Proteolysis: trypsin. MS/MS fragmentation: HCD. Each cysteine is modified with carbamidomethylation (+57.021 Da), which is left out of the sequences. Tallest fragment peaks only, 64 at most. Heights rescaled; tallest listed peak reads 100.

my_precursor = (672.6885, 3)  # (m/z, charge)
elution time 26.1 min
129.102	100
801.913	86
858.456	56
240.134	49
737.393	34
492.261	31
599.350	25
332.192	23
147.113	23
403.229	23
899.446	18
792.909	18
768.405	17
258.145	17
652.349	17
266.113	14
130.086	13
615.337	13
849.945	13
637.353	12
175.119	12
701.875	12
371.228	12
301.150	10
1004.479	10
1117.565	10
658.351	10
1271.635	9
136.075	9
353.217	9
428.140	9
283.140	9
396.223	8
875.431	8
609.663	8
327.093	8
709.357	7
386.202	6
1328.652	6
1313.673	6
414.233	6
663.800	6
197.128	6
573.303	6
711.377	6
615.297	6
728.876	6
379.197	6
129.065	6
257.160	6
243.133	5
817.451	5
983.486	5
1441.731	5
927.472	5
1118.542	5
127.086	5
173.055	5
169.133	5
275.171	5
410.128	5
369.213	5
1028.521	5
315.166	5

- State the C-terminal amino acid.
  K, that is, lysine.

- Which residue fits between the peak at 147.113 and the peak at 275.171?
  Spacing 128.058 -> glutamine (Q), residue mass 128.059.

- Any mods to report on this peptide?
  Yes, the peptide bears carbamylation on the N-terminus.

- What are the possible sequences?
  (carb)-EKIEAEKGRDAFPVAGQK (very strong, 99%)

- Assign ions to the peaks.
  y1 147.11
y2 275.17
y3 332.19
y4 403.23
y6 599.35
y8 817.45
y11++ 573.30
y12++ 637.35
y13++ 701.88
y14++ 737.39
y15++ 801.91
y16++ 858.46
y17+++ 615.34
b1 173.06
b2 301.15
b3 414.23
b12++ 709.36
y1-H2O 129.10
y1-NH3 130.09
y2-H2O 257.16
y2-NH3 258.15
y3-NH3 315.17
y4-NH3 386.20
y14-NH3++ 728.88
y15-H2O++ 792.91
y16-NH3++ 849.95
b2-H2O 283.14
b3-H2O 396.22
internal-AG 129.07
internal-PV-CO 169.13
internal-PV 197.13
internal-IE 243.13
internal-KIE-H2O 353.22
internal-KIE 371.23